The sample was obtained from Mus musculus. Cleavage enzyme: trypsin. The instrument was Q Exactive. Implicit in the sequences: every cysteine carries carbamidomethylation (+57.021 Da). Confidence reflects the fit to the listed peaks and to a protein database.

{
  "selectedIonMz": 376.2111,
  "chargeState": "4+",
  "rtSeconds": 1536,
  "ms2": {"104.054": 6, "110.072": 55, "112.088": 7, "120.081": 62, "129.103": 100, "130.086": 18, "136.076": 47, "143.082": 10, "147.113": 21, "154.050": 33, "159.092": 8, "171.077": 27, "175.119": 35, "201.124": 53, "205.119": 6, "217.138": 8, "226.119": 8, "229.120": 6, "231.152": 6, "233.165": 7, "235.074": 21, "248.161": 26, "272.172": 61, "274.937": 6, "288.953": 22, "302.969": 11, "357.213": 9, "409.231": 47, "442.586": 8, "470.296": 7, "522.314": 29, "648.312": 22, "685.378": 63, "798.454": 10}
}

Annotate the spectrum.
y5+ at 685.378 | y2+ at 272.172 | Imm-H at 110.072 | b2+ at 201.124 | y3+ at 409.231 | Imm-Y at 136.076 | y1+ at 175.119 | y4+ at 522.314 | internal SM[Oxidation] at 235.074 | internal LDK at 357.213 | Imm-R-NH3 at 112.088 | internal LDKI at 470.296 | y3++ at 205.119 | Imm-M at 104.054 | internal LD at 229.120

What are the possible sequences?
1. ISM[Oxidation]LDKIYIHPR [0.99]

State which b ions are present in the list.
b2.

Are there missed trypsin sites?
1, after K6.

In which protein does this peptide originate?
Prothrombin (F2, P00735, Bos taurus), residues 444 to 455.